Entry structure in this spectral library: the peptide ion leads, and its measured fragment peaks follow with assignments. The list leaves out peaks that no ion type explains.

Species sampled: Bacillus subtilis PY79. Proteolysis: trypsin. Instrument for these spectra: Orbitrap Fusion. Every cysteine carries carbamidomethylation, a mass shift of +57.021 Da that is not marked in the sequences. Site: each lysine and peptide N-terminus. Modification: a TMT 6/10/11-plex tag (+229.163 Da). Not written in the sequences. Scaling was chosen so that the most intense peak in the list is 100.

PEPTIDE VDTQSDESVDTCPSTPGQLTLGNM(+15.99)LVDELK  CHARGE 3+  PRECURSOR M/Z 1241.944
101.071: 11 immonium Q, 133.043: 11 immonium C(cam), 230.170: 71 cleaved tag, 283.140: 75 PGQ internal, 301.244: 11 a1+, 329.240: 13 b1+, 376.276: 100 y1+, 396.225: 19 PGQL internal, 444.266: 48 b2+, 489.361: 39 y2+,
545.315: 17 b3+, 600.393: 15 y3-H2O+, 618.404: 73 y3+, 645.379: 9 a4+, 673.373: 47 b4+, 733.432: 85 y4+, 760.406: 28 b5+, 832.500: 51 y5+, 857.422: 12 b6-H2O+, 875.432: 95 b6+,
945.584: 42 y6+, 976.480: 11 a7+, 1004.476: 75 b7+, 1028.621: 22 y7-CH4SO+, 1063.512: 19 a8+, 1073.497: 49 b8-H2O+, 1091.508: 76 b8+, 1142.664: 23 y8-CH4SO+, 1162.582: 15 a9+, 1172.563: 14 b9-H2O+,
1190.576: 26 b9+, 1199.687: 83 y9-CH4SO+, 1263.686: 26 y9+, 1305.606: 61 b10+, 1312.767: 25 y10-CH4SO+, 1376.768: 10 y10+, 1388.642: 11 b11-H2O+, 1406.652: 23 b11+, 1413.819: 27 y11-CH4SO+, 1566.684: 15 b12+
Confidence in the match: very high

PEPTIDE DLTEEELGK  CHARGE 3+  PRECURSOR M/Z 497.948
102.055: 16 immonium E, 197.129: 3 LT-H2O internal, 213.088: 2 TE-H2O internal, 215.140: 2 LT internal, 230.171: 18 cleaved tag, 231.098: 2 TE internal, 241.083: 8 EE-H2O internal, 259.093: 4 EE internal, 345.198: 21 b1+, 376.277: 18 y1+,
430.288: 7 a2+, 433.299: 100 y2+, 458.283: 18 b2+, 531.336: 4 a3+, 541.321: 19 b3-H2O+, 546.384: 26 y3+, 559.331: 24 b3+, 657.416: 4 y4-H2O+, 660.379: 12 a4+, 670.364: 7 b4-H2O+,
675.427: 6 y4+, 688.375: 45 b4+, 789.423: 14 a5+, 799.407: 2 b5-H2O+, 804.470: 1 y5+, 817.418: 45 b5+, 918.465: 10 a6+, 928.450: 2 b6-H2O+, 946.460: 22 b6+
Confidence in the match: very high

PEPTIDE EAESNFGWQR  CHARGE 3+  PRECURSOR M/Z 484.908
102.055: 10 immonium E, 120.081: 82 immonium F, 159.092: 33 immonium W, 175.119: 32 y1+, 216.113: 7 GW-CO internal, 230.170: 46 cleaved tag, 244.108: 8 GW internal, 286.151: 24 y2-NH3+, 303.178: 30 y2+, 331.218: 15 a1+,
359.213: 47 b1+, 402.256: 19 a2+, 412.240: 5 b2-H2O+, 430.251: 76 b2+, 472.231: 11 y3-NH3+, 489.258: 39 y3+, 529.253: 7 y4-NH3+, 531.299: 24 a3+, 546.280: 100 y4+, 559.294: 85 b3+,
618.331: 14 a4+, 628.316: 35 b4-H2O+, 646.326: 43 b4+, 693.349: 30 y5+, 732.375: 22 a5+, 742.359: 8 b5-H2O+, 760.369: 54 b5+, 790.365: 7 y6-NH3+, 807.392: 5 y6+, 877.398: 6 y7-NH3+,
907.432: 6 b6+, 947.433: 9 b7-NH3+
Confidence in the match: very high

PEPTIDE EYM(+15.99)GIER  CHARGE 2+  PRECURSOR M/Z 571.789
102.055: 5 immonium E, 158.093: 13 y1-NH3+, 175.120: 65 y1+, 230.171: 34 cleaved tag, 287.136: 11 y2-NH3+, 331.219: 24 a1+, 359.214: 39 b1+, 456.258: 8 y4-H2O+, 474.268: 13 y4+, 494.283: 100 a2+,
522.278: 25 b2+, 557.307: 9 y5-CH4SO+, 605.315: 15 b3-CH4SO+, 662.337: 80 b4-CH4SO+, 669.315: 6 b3+, 720.370: 39 y6-CH4SO+, 726.337: 15 b4+, 775.421: 41 b5-CH4SO+, 904.459: 29 b6-CH4SO+
Confidence in the match: very high

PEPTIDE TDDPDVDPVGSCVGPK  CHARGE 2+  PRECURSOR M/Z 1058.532
213.087: 5 DP internal, 230.170: 55 cleaved tag, 303.224: 5 a1+, 312.156: 2 PDV internal, 331.218: 7 b1+, 376.276: 18 y1+, 427.184: 6 DPDV internal, 428.235: 2 b2-H2O+, 446.246: 32 b2+, 473.330: 27 y2+,
530.351: 39 y3+, 543.262: 5 b3-H2O+, 561.273: 100 b3+, 629.421: 9 y4+, 773.354: 31 b5+, 789.452: 5 y5+, 872.424: 5 b6+, 876.485: 4 y6+, 933.505: 5 y7+, 987.450: 28 b7+,
1129.627: 6 y9+
Confidence in the match: very high